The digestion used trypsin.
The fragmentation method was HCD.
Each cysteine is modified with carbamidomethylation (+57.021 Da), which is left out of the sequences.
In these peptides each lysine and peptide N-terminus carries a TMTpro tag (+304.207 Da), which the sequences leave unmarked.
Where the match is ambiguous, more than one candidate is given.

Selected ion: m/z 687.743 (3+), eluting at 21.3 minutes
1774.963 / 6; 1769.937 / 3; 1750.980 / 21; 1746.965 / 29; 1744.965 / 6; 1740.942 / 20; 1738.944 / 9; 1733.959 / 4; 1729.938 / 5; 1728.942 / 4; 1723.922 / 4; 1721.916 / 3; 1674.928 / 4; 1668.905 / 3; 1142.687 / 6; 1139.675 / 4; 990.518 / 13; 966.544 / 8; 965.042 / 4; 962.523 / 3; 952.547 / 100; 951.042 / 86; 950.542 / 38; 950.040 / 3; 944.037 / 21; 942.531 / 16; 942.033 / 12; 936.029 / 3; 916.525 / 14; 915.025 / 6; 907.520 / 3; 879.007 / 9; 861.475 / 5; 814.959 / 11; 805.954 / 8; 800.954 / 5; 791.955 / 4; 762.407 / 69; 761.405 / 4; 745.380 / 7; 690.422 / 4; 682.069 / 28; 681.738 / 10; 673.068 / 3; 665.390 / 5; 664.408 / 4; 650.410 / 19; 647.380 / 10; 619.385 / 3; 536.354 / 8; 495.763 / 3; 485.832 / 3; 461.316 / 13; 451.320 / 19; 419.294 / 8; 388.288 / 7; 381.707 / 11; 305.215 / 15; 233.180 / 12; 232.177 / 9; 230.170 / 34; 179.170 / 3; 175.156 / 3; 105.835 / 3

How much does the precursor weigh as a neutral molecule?
It is 2060.207 Da, since (m/z − 1.00728) × 3 gives that value.

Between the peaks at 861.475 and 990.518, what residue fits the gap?
The observed gap, 129.043, agrees with the residue mass of glutamate (E), 129.043.

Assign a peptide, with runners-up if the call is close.
1. RGEDVETSKK (almost certain, 99%)

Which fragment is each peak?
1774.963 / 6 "?"; 1769.937 / 3 "?"; 1750.980 / 21 "?"; 1746.965 / 29 "?"; 1744.965 / 6 "?"; 1740.942 / 20 "?"; 1738.944 / 9 "?"; 1733.959 / 4 "?"; 1729.938 / 5 "?"; 1728.942 / 4 "?"; 1723.922 / 4 "?"; 1721.916 / 3 "?"; 1674.928 / 4 "?"; 1668.905 / 3 "?"; 1142.687 / 6 "?"; 1139.675 / 4 "?"; 990.518 / 13 "b(6)"; 966.544 / 8 "?"; 965.042 / 4 "?"; 962.523 / 3 "a(6)"; 952.547 / 100 "?"; 951.042 / 86 "?"; 950.542 / 38 "?"; 950.040 / 3 "?"; 944.037 / 21 "?"; 942.531 / 16 "?"; 942.033 / 12 "?"; 936.029 / 3 "?"; 916.525 / 14 "?"; 915.025 / 6 "?"; 907.520 / 3 "?"; 879.007 / 9 "?"; 861.475 / 5 "b(5)"; 814.959 / 11 "?"; 805.954 / 8 "b(9)++"; 800.954 / 5 "y(9)++"; 791.955 / 4 "y(9)-H2O++"; 762.407 / 69 "b(4)"; 761.405 / 4 "?"; 745.380 / 7 "b(4)-NH3"; 690.422 / 4 "?"; 682.069 / 28 "prec-NH3+++"; 681.738 / 10 "prec-H2O+++"; 673.068 / 3 "?"; 665.390 / 5 "?"; 664.408 / 4 "?"; 650.410 / 19 "y(6)++"; 647.380 / 10 "b(3)"; 619.385 / 3 "a(3)"; 536.354 / 8 "y(4)++"; 495.763 / 3 "b(6)++"; 485.832 / 3 "y(3)++"; 461.316 / 13 "b(1)"; 451.320 / 19 "y(1)"; 419.294 / 8 "?"; 388.288 / 7 "?"; 381.707 / 11 "b(4)++"; 305.215 / 15 "tag ion"; 233.180 / 12 "?"; 232.177 / 9 "?"; 230.170 / 34 "?"; 179.170 / 3 "?"; 175.156 / 3 "?"; 105.835 / 3 "?"

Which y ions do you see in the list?
y1, y3, y4, y6 and y9.

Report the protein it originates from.
Endothelial differentiation-related factor 1 (EDF1, O60869, Homo sapiens), residues 34 to 43.

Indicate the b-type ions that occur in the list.
b1, b3, b4, b5, b6 and b9.

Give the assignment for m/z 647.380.
m/z 647.380 is b(3): the first 3 residues (RGE), charge 1+.